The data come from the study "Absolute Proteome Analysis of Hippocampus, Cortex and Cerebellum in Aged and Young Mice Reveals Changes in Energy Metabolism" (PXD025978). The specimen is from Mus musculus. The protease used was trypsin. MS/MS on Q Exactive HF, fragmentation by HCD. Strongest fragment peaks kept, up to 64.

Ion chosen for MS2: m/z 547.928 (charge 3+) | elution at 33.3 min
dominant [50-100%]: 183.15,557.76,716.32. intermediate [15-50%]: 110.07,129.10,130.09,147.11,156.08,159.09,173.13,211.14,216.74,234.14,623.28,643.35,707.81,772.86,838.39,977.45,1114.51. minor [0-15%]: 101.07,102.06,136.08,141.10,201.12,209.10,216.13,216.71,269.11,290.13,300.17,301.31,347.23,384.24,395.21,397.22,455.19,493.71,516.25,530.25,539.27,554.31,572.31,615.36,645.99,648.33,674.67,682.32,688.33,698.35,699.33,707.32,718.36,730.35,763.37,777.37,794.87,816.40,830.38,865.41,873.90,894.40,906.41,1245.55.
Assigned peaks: y1+ +K (147.11) | y2+ +S (234.14) | y5+ +REE (648.33) | y6+ +E (777.37) | y7+ +E (906.41) | y8+ +A (977.45) | y9+ +H (1114.51) | y9++ (557.76) | y10+ +M (1245.55) | y10++ (623.28) | y11++ +W (716.32) | y12++ +I (772.86) | b2+ +PI (211.14) | b3+ +W (397.22) | b7+ (865.41) | y1-H2O+ (129.10) | y1-NH3+ (130.09) | y2-H2O+ (216.13) | y11-H2O++ (707.32) | y11-NH3++ (707.81) | b6-H2O+ (718.36) | a2+ (183.15) | internal HA (209.10) | internal MH (269.11) | internal IW (300.17) | internal WMH (455.19) | imm E (102.06) | imm H (110.07) | imm W (159.09)
Hits:
* PIWMHAEEREESK: 0.99
Formula: C71H108N20O23S | Monoisotopic mass: 1640.7617 Da | Share of listed intensity explained: 65% | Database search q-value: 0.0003